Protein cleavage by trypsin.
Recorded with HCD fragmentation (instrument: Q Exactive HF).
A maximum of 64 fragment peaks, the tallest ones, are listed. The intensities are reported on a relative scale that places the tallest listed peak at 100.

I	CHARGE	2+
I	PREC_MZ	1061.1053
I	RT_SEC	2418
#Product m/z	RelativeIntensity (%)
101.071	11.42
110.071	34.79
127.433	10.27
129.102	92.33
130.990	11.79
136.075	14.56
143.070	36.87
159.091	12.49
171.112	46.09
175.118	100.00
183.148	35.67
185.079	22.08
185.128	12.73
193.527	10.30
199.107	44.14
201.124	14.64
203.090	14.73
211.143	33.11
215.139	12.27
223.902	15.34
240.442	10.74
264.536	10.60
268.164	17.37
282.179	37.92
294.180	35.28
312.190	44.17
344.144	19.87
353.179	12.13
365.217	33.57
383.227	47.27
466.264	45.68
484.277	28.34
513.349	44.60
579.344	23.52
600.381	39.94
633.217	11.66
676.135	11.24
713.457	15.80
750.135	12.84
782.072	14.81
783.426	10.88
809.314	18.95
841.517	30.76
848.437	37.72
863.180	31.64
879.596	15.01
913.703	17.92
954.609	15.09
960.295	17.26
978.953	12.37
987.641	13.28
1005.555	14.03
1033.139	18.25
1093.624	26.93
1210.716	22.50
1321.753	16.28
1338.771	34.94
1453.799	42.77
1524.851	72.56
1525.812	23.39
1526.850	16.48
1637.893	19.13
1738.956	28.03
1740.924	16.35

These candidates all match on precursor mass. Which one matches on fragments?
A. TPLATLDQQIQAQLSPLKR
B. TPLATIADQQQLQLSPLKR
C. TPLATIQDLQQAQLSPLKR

Selected: B, TPLATIADQQQLQLSPLKR. Matched b and y ions by option: 11 for A, 16 for B and 11 for C.

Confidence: high
Fragment annotation:
- 101.071: imm(Q)
- 171.112: a2
- 175.118: y1
- 183.148: internal PL-CO
- 185.128: internal LA
- 199.107: b2
- 201.124: internal LS
- 211.143: internal PL
- 215.139: internal TI
- 282.179: internal PLA
- 294.180: b3-H2O
- 312.190: b3
- 365.217: b4-H2O
- 383.227: b4
- 466.264: b5-H2O
- 484.277: b5
- 513.349: y4
- 579.344: b6-H2O
- 600.381: y5
- 713.457: y6
- 783.426: b8
- 841.517: y7
- 954.609: y8
- 1210.716: y10
- 1321.753: y11-NH3
- 1338.771: y11
- 1453.799: y12
- 1524.851: y13
- 1637.893: y14
- 1738.956: y15